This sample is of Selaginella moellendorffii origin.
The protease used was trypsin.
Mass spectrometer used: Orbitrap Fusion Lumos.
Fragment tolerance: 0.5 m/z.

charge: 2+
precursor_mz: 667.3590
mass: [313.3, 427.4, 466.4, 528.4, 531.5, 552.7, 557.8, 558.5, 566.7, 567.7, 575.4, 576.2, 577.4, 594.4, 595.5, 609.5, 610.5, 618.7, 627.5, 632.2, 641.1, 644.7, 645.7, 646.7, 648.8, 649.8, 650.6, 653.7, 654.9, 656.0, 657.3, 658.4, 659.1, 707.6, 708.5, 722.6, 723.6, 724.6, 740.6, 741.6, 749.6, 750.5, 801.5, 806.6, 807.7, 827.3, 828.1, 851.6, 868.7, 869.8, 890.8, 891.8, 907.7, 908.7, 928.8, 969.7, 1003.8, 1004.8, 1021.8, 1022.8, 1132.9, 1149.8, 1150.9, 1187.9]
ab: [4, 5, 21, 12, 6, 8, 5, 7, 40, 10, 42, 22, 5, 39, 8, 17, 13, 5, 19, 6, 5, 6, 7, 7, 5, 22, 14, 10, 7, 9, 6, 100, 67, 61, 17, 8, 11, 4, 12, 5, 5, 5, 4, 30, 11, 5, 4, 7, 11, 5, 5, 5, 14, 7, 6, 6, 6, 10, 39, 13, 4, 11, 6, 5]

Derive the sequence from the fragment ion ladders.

At charge 2+, a precursor m/z of 667.3590 gives a neutral mass of 1332.703 Da.

y series | from C-terminus | start H2O + H+ (19.018):
y(n) 466.4: +447.4 = a gap that this step does not resolve
y(n) 594.4: +128.0 = K/Q
y(n) 707.6: +113.2 = L/I
y(n) 806.6: +99.0 = V
y(n) 907.7: +101.1 = T
y(n) 1021.8: +114.1 = N
y(n) 1149.8: +128.0 = K/Q
From the final y ion to the whole peptide (MH+): 183.9 = a gap, perhaps A + L/I, or P + S

Start at 1.007 (a proton) and follow the b series from the N-terminus:
b(n) 313.3: +312.3 = possibly R + R
b(n) 427.4: +114.1 = N
b(n) 528.4: +101.0 = T
b(n) 627.5: +99.1 = V
b(n) 740.6: +113.1 = L/I
b(n) 868.7: +128.1 = K/Q
b(n) 969.7: +101.0 = T
b(n) 1187.9: +218.2 = a gap, perhaps A + F, or A + M(+15.99), or C + D, or M + S
Going from the last b ion to the whole peptide (MH+ minus water): 127.8 = K/Q

Together the steps give [gap 183.9](K/Q)NTVL(K/Q)T[gap 218.2](K/Q), with each open stretch written as its mass. L is written for L/I.

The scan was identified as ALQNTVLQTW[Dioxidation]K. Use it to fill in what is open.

AL weighs 184.121, for the gap of 183.9.
W[Dioxidation] weighs 218.069, for the gap of 218.2.
Whole peptide: calculated 1332.704 Da, measured 1332.703.

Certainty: high
Peak annotations: 313.3 (b3), 427.4 (b4), 466.4 (y3), 528.4 (b5), 566.7 (y9-H2O++), 575.4 (y9++), 577.4 (y4-NH3), 594.4 (y4), 595.5 (y4 13C), 609.5 (b6-H2O), 627.5 (b6), 632.2 (y10++), 658.4 (parent-H2O++), 707.6 (y5), 708.5 (y5 13C), 722.6 (b7-H2O), 723.6 (b7-NH3), 724.6 (b7-NH3 13C), 740.6 (b7), 741.6 (b7 13C), 806.6 (y6), 807.7 (y6 13C), 851.6 (b8-NH3), 868.7 (b8), 869.8 (b8 13C), 907.7 (y7), 908.7 (y7 13C), 969.7 (b9), 1003.8 (y8-H2O), 1021.8 (y8), 1022.8 (y8 13C), 1149.8 (y9), 1150.9 (y9 13C), 1187.9 (b10)